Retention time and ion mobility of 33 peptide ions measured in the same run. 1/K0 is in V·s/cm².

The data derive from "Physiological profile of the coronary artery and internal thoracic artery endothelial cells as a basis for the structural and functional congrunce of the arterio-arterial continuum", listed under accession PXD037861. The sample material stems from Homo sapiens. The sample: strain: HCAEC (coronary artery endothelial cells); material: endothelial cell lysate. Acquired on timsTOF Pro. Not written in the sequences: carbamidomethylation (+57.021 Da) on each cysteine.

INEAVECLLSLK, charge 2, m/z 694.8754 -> 1/K0 1.015, RT 33.3 min
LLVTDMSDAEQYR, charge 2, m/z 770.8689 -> 1/K0 1.060, RT 23.0 min
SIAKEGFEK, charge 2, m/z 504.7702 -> 1/K0 0.863, RT 8.3 min
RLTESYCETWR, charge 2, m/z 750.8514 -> 1/K0 1.038, RT 14.8 min
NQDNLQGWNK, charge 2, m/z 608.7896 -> 1/K0 0.924, RT 12.4 min
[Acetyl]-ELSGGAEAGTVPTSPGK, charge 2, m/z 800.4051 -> 1/K0 1.053, RT 17.9 min
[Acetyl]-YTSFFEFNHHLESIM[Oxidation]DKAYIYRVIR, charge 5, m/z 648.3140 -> 1/K0 0.973, RT 33.4 min
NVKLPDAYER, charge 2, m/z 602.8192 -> 1/K0 0.955, RT 14.2 min
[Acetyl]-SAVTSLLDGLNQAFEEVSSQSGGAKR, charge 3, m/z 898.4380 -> 1/K0 1.203, RT 28.9 min
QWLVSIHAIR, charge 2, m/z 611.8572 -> 1/K0 0.995, RT 25.6 min
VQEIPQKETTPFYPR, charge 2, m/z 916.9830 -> 1/K0 1.159, RT 18.6 min
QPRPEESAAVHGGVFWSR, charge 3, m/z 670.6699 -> 1/K0 0.956, RT 21.5 min
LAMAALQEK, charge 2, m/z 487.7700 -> 1/K0 0.859, RT 15.9 min
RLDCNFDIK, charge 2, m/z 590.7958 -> 1/K0 0.929, RT 15.3 min
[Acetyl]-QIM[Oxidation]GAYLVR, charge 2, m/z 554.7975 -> 1/K0 0.888, RT 21.9 min
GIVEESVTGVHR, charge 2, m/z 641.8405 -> 1/K0 0.966, RT 13.7 min
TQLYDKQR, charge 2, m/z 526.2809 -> 1/K0 0.900, RT 7.1 min
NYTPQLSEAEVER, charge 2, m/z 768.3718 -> 1/K0 1.100, RT 23.8 min
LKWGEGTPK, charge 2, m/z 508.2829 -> 1/K0 0.878, RT 9.0 min
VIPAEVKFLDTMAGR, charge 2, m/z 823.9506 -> 1/K0 1.141, RT 29.4 min
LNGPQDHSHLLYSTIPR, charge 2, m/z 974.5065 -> 1/K0 1.167, RT 19.1 min
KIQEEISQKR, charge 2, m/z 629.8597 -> 1/K0 0.938, RT 7.0 min
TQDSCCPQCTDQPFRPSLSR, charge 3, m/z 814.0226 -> 1/K0 0.948, RT 16.8 min
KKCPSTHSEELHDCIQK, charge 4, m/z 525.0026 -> 1/K0 0.855, RT 7.0 min
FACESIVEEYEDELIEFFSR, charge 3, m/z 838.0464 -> 1/K0 1.051, RT 47.2 min
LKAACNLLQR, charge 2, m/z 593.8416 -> 1/K0 0.973, RT 13.5 min
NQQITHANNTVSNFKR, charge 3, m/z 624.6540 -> 1/K0 0.908, RT 9.6 min
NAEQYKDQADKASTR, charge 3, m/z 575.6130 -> 1/K0 0.867, RT 7.3 min
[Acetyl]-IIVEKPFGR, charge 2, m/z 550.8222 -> 1/K0 0.914, RT 25.4 min
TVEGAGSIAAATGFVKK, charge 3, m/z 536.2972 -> 1/K0 0.902, RT 21.0 min
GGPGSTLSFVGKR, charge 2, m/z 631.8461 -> 1/K0 1.014, RT 15.9 min
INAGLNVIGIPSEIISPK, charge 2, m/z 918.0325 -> 1/K0 1.193, RT 37.4 min
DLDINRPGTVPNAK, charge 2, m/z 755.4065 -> 1/K0 1.057, RT 15.2 min